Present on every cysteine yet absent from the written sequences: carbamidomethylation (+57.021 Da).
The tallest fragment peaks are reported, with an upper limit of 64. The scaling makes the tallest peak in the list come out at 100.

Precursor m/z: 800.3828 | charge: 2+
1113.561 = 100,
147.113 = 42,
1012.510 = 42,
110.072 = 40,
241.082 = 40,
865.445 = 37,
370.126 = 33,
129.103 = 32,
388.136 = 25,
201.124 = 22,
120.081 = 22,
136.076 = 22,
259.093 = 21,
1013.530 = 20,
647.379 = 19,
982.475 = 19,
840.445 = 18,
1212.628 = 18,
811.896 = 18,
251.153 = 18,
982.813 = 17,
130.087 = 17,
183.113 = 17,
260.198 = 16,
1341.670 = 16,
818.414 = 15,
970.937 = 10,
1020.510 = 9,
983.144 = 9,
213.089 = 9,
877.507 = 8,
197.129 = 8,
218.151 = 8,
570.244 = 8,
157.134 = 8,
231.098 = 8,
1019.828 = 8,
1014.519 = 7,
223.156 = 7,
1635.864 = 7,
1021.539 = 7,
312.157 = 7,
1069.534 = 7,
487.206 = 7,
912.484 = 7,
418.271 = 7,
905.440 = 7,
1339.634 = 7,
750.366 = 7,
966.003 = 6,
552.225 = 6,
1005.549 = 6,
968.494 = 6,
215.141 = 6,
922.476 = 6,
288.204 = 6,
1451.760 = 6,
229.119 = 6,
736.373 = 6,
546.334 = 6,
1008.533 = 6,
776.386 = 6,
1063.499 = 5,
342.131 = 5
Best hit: EEEVTFW(diox)TQSLAK, fairly high
Molecular formula: C71H106N16O26
Calculated monoisotopic mass: 1598.7464 Da
Cleavages seen: 9 of 12
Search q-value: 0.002
From protein: Carboxylesterase 1F (Ces1f, Q91WU0)
Residues: 539-551
Species: Mus musculus
Precursor neutral mass: 1598.751 Da
Order taken from the database: T8-Q9, S10-L11
Annotated peaks: y1+ at 147.11 | y2+ at 218.15 | y4+ at 418.27 | y6+ at 647.38 | y7+ at 865.45 | y8+ at 1012.51 | y9+ at 1113.56 | y10+ at 1212.63 | y11+ at 1341.67 | b2+ at 259.09 | b3+ at 388.14 | b4+ at 487.21 | y1-H2O+ at 129.10 | y1-NH3+ at 130.09 | y2-NH3+ at 201.12 | b2-H2O+ at 241.08 | b3-H2O+ at 370.13 | b5-H2O+ at 570.24 | a2+ at 231.10 | int EV at 229.12 | imm(F) at 120.08

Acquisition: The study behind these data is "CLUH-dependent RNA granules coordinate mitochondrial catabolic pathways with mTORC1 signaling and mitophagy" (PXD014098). Taxon: Mus musculus. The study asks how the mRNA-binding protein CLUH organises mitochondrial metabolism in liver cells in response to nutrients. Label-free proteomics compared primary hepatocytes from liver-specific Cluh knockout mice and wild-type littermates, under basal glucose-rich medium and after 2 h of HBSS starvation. Recorded for this sample: material: primary hepatocytes; genotype: liver-specific Cluh knockout. The enzyme used for digestion was trypsin. Acquired on Q Exactive with HCD.